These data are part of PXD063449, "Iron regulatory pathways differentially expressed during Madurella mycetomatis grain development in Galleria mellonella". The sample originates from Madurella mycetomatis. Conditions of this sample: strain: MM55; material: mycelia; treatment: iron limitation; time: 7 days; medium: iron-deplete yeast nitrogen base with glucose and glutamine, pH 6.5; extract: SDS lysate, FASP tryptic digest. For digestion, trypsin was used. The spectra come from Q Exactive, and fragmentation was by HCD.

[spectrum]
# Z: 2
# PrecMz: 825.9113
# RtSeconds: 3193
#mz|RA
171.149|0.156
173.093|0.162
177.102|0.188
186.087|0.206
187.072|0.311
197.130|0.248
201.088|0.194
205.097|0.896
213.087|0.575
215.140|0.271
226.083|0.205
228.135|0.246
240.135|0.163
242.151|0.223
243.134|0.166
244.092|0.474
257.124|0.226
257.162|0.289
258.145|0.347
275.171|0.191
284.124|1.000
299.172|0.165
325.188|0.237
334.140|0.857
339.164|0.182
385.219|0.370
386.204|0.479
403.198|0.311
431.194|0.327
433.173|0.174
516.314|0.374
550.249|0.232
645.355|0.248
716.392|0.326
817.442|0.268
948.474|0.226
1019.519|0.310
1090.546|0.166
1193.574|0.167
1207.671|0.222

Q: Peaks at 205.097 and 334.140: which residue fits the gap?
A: Measured gap 129.043 versus residue mass 129.043: a match to glutamate (E).

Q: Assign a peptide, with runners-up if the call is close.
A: FGELNAAMTAELQQK
Confidence: 99%
Alternative assignments: nothing close

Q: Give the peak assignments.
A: 177.102 (a2), 205.097 (b2), 257.124 (int NAA), 257.162 (y2-H2O), 258.145 (y2-NH3), 275.171 (y2), 299.172 (int LNA), 334.140 (b3), 385.219 (y3-H2O), 386.204 (y3-NH3), 433.173 (int MTAE), 516.314 (y4), 645.355 (y5), 716.392 (y6), 817.442 (y7), 948.474 (y8), 1019.519 (y9), 1090.546 (y10)

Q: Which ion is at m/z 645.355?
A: The peak at m/z 645.355 comes from y5, that is, the last 5 residues (ELQQK), charge 1+.